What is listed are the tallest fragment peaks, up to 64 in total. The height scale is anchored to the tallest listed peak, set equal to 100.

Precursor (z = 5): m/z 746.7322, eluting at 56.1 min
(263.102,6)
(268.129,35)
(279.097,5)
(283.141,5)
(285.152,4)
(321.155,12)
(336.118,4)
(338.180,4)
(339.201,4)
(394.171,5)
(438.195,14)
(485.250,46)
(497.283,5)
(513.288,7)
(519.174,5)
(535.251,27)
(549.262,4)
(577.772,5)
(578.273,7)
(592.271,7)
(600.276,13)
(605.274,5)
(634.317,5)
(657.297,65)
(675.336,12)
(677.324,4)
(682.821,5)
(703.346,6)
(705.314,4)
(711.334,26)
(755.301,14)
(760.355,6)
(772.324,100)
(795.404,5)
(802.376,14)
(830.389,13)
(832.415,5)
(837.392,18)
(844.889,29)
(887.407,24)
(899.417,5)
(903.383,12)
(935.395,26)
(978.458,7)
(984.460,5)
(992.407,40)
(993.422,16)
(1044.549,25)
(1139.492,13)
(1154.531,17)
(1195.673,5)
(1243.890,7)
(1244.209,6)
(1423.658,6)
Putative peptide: GPQGHQGPAGPP(ox)GPP(ox)GP(ox)PGP(ox)PGVSGGGYDFGYDGDFYR (20%); GPQGHQGPAGPP(ox)GP(ox)PGPP(ox)GP(ox)PGVSGGGYDFGYDGDFYR (20%); GPQGHQGPAGPP(ox)GP(ox)PGP(ox)PGPP(ox)GVSGGGYDFGYDGDFYR (20%); something unlisted (40%)
Observed mass: 3728.625 Da
Fragment ions (best match): 338.180 y2, 485.250 y3, 600.276 y4, 657.297 y5, 772.324 y6, 935.395 y7, 992.407 y8, 1139.492 y9, 283.141 b3, 605.274 b6, 830.389 b9, 887.407 b10, 984.460 b11, 549.262 b12++, 1154.531 b13, 577.772 b13++, 682.821 b15++, 711.334 b16++, 844.889 b19++, 978.458 b22++, 321.155 y2-NH3, 755.301 y6-NH3, 263.102 internal DF, 268.129 internal GPP(ox), 279.097 internal YD, 336.118 internal GYD, 438.195 internal P(ox)GPP(ox)G, 535.251 internal PP(ox)GPP(ox)G, 578.273 b13++ isotope

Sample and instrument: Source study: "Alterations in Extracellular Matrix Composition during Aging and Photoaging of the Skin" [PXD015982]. The sample was prepared from Homo sapiens. Cryo-milled skin was extracted step-wise into a cellular fraction (NaCl/CHAPS), a soluble ECM fraction (chaotrope) and an insoluble ECM fraction (CNBr digest). Each fraction was digested by FASP with trypsin and analysed by nanoLC C18 120-min gradient on an LTQ Orbitrap Velos with top-20 CID. Recorded for this sample: material: skin, hip; extract: insoluble ECM fraction (CNBr digest). Proteolysis was carried out with trypsin. The data come from LTQ Orbitrap Velos.